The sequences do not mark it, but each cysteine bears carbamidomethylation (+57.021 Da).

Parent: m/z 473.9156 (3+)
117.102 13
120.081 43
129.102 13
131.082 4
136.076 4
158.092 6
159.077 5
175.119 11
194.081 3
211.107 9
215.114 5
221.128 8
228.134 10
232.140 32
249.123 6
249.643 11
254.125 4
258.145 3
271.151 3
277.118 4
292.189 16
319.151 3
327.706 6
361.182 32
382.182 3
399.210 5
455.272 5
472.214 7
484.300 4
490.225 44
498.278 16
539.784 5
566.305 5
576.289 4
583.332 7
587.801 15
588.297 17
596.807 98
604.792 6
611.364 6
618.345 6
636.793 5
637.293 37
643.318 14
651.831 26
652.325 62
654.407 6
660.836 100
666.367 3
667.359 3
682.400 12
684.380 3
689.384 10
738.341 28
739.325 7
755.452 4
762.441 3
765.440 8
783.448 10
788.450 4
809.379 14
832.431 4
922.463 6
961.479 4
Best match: VQNRIATFEEGR
P(correct): 0.99
Mods: none
Elemental formula: C60H98N20O20
Calculated mass: 1418.7266 Da
Precursor error: -1.2 ppm
Share of listed intensity explained: 81%
Observed mass: 1418.725 Da
Labelled peaks:
117.102 13 ?
120.081 43 immonium F
129.102 13 ?
131.082 4 ?
136.076 4 ?
158.092 6 y1-NH3+
159.077 5 ?
175.119 11 y1+
194.081 3 ?
211.107 9 b2-NH3+
215.114 5 y2-NH3+
221.128 8 internal-TF-CO
228.134 10 b2+
232.140 32 y2+
249.123 6 internal-TF
249.643 11 b4++
254.125 4 ?
258.145 3 ?
271.151 3 internal-NR
277.118 4 internal-FE
292.189 16 ?
319.151 3 y5++
327.706 6 ?
361.182 32 y3+
382.182 3 ?
399.210 5 internal-QNR
455.272 5 internal-NRIA
472.214 7 y4-H2O+
484.300 4 ?
490.225 44 y4+
498.278 16 b4+
539.784 5 y9++
566.305 5 ?
576.289 4 ?
583.332 7 ?
587.801 15 y10-H2O++
588.297 17 y10-NH3++
596.807 98 y10++
604.792 6 ?
611.364 6 b5+
618.345 6 ?
636.793 5 ?
637.293 37 y5+
643.318 14 ?
651.831 26 y11-H2O++
652.325 62 y11-NH3++
654.407 6 a6+
660.836 100 y11++
666.367 3 ?
667.359 3 ?
682.400 12 b6+
684.380 3 ?
689.384 10 ?
738.341 28 y6+
739.325 7 ?
755.452 4 a7+
762.441 3 ?
765.440 8 b7-H2O+
783.448 10 b7+
788.450 4 ?
809.379 14 y7+
832.431 4 ?
922.463 6 y8+
961.479 4 ?

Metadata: Conditions of this sample: run type: standard. Precursors were fragmented using HCD. Material: synthetic peptides.